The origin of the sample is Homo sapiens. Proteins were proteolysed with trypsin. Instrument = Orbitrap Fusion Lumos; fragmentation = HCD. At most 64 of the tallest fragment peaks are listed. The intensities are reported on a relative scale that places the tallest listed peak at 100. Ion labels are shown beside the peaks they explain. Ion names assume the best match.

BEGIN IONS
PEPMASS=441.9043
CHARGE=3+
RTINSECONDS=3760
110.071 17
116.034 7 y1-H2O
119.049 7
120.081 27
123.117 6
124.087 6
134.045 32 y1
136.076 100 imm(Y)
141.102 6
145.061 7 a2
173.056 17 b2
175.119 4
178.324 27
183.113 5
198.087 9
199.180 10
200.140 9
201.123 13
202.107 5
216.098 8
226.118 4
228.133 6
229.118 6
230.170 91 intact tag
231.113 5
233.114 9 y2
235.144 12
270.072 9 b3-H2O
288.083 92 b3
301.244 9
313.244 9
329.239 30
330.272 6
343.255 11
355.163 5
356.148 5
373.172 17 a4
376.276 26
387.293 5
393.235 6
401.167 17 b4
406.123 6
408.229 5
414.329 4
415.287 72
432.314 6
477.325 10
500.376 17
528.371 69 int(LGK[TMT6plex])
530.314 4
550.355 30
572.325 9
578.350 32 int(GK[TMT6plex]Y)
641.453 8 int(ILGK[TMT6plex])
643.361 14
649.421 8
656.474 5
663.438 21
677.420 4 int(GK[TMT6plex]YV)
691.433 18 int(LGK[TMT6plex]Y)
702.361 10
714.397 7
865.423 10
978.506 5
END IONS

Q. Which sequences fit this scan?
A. DGDILGK[TMT6plex]YVD (prob. 0.99)